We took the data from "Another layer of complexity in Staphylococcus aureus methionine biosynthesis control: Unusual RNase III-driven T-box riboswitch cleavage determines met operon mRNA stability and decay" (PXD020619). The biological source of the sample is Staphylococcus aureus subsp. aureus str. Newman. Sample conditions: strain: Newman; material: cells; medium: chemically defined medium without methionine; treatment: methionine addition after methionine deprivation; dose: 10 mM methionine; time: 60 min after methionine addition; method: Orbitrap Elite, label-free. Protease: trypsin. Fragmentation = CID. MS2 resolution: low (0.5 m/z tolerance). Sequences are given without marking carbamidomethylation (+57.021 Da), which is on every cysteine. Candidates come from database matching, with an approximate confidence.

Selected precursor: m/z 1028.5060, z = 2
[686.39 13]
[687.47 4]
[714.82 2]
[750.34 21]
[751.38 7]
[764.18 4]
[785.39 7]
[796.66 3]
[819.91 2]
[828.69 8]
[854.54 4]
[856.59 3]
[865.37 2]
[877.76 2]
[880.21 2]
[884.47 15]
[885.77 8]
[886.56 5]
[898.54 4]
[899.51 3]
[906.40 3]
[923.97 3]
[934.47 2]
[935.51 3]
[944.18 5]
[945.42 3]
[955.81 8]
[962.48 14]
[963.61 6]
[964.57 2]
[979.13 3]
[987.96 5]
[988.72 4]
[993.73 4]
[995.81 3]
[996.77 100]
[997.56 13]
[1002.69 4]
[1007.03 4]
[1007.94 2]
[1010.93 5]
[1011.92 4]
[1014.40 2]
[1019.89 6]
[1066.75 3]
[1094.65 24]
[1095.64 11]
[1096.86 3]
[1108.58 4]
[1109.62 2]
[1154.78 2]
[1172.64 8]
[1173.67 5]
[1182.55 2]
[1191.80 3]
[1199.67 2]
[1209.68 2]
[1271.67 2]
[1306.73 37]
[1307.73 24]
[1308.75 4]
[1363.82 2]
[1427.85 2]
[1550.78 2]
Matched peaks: [(750.34, "y7"), (865.37, "y8"), (962.48, "y9"), (1172.64, "y11"), (1271.67, "y12"), (785.39, "b7"), (884.47, "b8"), (1094.65, "b10"), (1191.80, "b11"), (1306.73, "b12"), (1363.82, "b13"), (856.59, "a8"), (751.38, "y7 isotope"), (1095.64, "b10 isotope"), (1307.73, "b12 isotope")]
Possible peptides:
* GLDDEVRVPLPN[+0.9840]GGEM[+15.9949]NVK (98%)
Modified residues: deamidation on N12 and oxidation on M16
Molecular formula: C86H142N24O32S
Calculated mass: 2054.9943 Da
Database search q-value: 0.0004
Protein match: Transcription elongation factor GreA (greA, A6QHF1)
Species: Staphylococcus aureus
Measured neutral mass: 2054.997 Da